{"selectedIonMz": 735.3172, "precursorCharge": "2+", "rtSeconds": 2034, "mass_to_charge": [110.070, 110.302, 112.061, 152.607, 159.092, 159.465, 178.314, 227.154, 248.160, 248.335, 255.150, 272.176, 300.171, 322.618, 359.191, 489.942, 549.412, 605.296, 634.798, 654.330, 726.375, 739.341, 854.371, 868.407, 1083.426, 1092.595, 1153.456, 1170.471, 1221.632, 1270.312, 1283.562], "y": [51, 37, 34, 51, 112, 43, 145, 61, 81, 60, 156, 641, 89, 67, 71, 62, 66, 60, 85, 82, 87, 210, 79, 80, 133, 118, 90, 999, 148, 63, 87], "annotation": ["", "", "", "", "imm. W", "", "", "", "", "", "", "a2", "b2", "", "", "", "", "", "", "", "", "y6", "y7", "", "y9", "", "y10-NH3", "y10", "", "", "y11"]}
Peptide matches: {"WISNDDGETYNR": "high, 90%"}
Share of listed intensity explained: 59%

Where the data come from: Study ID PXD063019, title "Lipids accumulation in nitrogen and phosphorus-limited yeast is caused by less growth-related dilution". Species listed for the study: Yarrowia lipolytica and Rhodotorula toruloides. Recorded for this sample: strain: IFO0880; material: cells; method: label-free data-dependent acquisition, Orbitrap Fusion Lumos. Protein digestion was performed with trypsin. Fragmentation method: HCD.